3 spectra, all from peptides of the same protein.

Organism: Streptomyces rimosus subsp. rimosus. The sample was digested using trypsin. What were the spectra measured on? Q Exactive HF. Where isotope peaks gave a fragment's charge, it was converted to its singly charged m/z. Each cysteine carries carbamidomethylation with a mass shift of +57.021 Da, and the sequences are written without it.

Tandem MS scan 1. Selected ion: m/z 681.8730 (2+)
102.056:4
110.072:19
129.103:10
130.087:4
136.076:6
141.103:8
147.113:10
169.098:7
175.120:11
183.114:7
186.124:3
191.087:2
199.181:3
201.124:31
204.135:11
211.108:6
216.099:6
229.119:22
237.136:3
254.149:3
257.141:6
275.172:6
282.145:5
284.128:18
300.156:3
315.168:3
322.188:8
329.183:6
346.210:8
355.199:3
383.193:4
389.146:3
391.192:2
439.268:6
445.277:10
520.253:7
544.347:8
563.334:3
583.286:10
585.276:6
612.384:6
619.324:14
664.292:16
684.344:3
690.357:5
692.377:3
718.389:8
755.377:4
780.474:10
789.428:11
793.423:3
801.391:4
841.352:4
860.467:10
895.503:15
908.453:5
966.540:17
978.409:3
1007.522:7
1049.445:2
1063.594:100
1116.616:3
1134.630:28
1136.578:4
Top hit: EVAPADVHVVAAGK, 99%
Fragment annotation:
| m/z | ion |
|---|---|
| 147.113 | y1 |
| 204.135 | y2 |
| 275.172 | y3 |
| 346.210 | y4 |
| 445.277 | y5 |
| 544.347 | y6 |
| 780.474 | y8 |
| 895.503 | y9 |
| 966.540 | y10 |
| 1063.594 | y11 |
| 1134.630 | y12 |
| 229.119 | b2 |
| 300.156 | b3 |
| 129.103 | y1-H2O |
| 130.087 | y1-NH3 |
| 186.124 | y2-H2O |
| 329.183 | y4-NH3 |
| 1116.616 | y12-H2O |
| 211.108 | b2-H2O |
| 282.145 | b3-H2O |
| 801.391 | b8-H2O |
| 102.056 | a1 |
| 201.124 | a2 |
| 141.103 | int(AP-CO) |
| 169.098 | int(AP) |
| 237.136 | int(VH) |
| 284.128 | int(PAD) |
| 383.193 | int(PADV) |
| 520.253 | int(PADVH) |
| 619.324 | int(PADVHV) |
| 110.072 | imm. H |

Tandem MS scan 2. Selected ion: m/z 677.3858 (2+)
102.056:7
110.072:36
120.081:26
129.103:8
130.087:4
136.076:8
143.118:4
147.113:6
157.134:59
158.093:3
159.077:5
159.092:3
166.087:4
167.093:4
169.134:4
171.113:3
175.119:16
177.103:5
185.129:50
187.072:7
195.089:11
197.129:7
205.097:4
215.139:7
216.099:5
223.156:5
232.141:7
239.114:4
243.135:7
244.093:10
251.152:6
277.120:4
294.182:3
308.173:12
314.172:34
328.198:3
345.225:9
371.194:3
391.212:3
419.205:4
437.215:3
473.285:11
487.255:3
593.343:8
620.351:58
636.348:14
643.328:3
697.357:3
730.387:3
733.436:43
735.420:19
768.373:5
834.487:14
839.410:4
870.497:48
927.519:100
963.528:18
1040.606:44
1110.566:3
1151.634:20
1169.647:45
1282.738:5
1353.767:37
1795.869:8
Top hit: AIEIGHIFQLGR, 99%
Fragment annotation:
| m/z | ion |
|---|---|
| 175.119 | y1 |
| 232.141 | y2 |
| 345.225 | y3 |
| 473.285 | y4 |
| 620.351 | y5 |
| 733.436 | y6 |
| 870.497 | y7 |
| 927.519 | y8 |
| 1040.606 | y9 |
| 1169.647 | y10 |
| 1282.738 | y11 |
| 185.129 | b2 |
| 314.172 | b3 |
| 158.093 | y1-NH3 |
| 328.198 | y3-NH3 |
| 1151.634 | y10-H2O |
| 157.134 | a2 |
| 1353.767 | prec |
| 143.118 | int(IG-CO) |
| 167.093 | int(GH-CO) |
| 171.113 | int(IG) |
| 195.089 | int(GH) |
| 215.139 | int(IE-CO) |
| 223.156 | int(HI-CO) |
| 243.135 | int(IE) |
| 251.152 | int(HI) |
| 308.173 | int(IGH) |
| 437.215 | int(EIGH) |
| 102.056 | imm. E |
| 110.072 | imm. H |
| 120.081 | imm. F |

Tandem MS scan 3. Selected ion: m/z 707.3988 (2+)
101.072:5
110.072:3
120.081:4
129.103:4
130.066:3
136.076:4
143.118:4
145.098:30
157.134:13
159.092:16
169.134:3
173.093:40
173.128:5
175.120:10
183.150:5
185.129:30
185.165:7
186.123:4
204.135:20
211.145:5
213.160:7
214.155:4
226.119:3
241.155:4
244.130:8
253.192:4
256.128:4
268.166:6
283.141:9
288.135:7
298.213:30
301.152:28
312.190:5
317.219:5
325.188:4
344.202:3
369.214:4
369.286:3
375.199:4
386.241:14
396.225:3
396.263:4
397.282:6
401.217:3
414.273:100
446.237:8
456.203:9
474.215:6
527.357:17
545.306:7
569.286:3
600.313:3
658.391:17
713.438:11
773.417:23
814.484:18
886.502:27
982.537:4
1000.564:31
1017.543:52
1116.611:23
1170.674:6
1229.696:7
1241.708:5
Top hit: TAAGIWTWLPLGK, 99%
Fragment annotation:
| m/z | ion |
|---|---|
| 204.135 | y2 |
| 317.219 | y3 |
| 414.273 | y4 |
| 527.357 | y5 |
| 713.438 | y6 |
| 814.484 | y7 |
| 1000.564 | y8 |
| 1170.674 | y10 |
| 1241.708 | y11 |
| 173.093 | b2 |
| 244.130 | b3 |
| 301.152 | b4 |
| 600.313 | b6 |
| 129.103 | y1-H2O |
| 186.123 | y2-H2O |
| 396.263 | y4-H2O |
| 226.119 | b3-H2O |
| 283.141 | b4-H2O |
| 396.225 | b5-H2O |
| 145.098 | a2 |
| 183.150 | int(LP-CO) |
| 211.145 | int(LP) |
| 268.166 | int(PLG) |
| 288.135 | int(WT) |
| 401.217 | int(IWT) |
| 456.203 | int(WTW-H2O) |
| 474.215 | int(WTW) |
| 159.092 | imm. W |

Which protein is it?
Proline--tRNA ligase (proS1, A0ABY3YXE9).

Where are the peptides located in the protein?
TAAGIWTWLPLGK (39-51), AIEIGHIFQLGR (409-420), EVAPADVHVVAAGK (471-484).

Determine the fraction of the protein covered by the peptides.
7% (39 of 566 residues).